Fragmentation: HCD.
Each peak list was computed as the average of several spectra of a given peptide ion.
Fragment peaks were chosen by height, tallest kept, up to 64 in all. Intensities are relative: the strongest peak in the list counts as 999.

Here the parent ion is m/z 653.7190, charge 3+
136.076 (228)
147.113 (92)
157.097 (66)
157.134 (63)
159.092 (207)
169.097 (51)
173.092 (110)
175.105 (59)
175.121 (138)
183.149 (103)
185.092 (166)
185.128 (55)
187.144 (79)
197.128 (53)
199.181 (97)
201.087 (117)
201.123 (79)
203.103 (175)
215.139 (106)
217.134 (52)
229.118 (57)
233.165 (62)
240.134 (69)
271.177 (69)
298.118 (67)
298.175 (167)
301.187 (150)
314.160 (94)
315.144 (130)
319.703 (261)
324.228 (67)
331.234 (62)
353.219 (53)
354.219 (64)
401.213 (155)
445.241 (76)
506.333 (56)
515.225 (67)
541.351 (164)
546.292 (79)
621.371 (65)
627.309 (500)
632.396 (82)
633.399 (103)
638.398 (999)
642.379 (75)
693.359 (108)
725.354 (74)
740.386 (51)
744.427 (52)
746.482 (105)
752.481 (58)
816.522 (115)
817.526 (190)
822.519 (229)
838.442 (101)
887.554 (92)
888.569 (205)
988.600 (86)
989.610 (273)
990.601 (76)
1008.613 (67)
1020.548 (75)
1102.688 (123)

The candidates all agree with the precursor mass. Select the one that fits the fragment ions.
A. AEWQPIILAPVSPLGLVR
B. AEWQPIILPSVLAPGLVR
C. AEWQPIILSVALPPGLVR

Answer C: AEWQPIILSVALPPGLVR.

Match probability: 99%
Fragment annotation: 159.092 imm(W), 173.092 a(2), 175.121 y(1), 201.087 b(2), 271.177 y(5)²⁺, 319.703 y(6)²⁺, 324.228 int. PII, 515.225 b(4), 541.351 y(5), 621.371 y(6)-NH3, 638.398 y(6), 725.354 b(6), 822.519 y(8), 838.442 b(7), 990.601 y(10)-H2O, 1008.613 y(10), 1020.548 b(9)-H2O